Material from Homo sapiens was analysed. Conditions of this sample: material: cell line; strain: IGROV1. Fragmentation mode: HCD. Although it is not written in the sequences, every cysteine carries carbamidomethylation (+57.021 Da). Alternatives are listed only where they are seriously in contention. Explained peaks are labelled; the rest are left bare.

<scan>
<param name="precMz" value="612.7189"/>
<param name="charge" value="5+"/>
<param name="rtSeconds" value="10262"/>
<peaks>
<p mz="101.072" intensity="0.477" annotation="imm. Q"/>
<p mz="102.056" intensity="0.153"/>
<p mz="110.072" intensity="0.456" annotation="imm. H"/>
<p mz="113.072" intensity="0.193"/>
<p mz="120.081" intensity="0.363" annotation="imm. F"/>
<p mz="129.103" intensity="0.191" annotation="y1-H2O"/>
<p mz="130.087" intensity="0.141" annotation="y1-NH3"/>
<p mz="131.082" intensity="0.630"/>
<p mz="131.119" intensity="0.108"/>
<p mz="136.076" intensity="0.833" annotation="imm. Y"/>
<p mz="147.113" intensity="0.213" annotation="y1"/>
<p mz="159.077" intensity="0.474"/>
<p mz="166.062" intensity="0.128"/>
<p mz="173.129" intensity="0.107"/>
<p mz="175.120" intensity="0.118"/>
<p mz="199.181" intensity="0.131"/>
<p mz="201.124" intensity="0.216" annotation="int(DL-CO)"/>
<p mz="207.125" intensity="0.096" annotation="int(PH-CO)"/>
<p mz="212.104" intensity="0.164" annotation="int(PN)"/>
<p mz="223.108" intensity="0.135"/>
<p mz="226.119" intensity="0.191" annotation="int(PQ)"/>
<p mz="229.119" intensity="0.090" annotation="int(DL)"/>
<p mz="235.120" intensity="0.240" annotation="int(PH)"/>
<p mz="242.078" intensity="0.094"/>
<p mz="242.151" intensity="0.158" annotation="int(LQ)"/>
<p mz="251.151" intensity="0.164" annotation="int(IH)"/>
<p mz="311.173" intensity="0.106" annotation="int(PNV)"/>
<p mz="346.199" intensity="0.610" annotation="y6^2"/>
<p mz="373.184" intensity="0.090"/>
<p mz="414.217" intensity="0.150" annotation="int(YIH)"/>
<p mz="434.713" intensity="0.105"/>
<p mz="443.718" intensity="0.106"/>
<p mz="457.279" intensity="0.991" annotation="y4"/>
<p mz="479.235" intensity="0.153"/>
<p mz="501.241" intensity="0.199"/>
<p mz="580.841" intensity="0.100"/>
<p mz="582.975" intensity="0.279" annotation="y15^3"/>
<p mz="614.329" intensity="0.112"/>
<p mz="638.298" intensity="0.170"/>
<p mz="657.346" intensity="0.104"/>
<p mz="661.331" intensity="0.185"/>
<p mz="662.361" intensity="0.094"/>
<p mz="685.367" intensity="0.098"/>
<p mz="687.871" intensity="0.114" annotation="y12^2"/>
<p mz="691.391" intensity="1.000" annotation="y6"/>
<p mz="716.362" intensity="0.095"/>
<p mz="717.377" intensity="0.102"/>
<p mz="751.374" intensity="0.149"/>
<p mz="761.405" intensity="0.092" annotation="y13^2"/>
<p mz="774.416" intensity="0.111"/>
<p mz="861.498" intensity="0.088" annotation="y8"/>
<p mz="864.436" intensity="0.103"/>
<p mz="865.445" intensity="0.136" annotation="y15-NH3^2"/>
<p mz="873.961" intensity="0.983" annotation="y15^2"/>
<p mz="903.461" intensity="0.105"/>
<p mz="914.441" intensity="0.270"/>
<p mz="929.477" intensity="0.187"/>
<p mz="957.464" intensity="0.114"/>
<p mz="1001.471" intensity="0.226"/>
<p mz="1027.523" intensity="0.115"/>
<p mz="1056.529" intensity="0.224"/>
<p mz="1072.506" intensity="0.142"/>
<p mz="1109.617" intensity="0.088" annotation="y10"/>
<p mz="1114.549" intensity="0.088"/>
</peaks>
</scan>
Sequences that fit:
1) [+43.0058]-SYIHLQGSDLRPQFHQFTAVPHPNVK (prob. 90%)
Mods: carbamylation on the N-terminus
Molecular formula: C139H207N41O38
Precursor error: +1.8 ppm
Cleavages seen: 8 of 25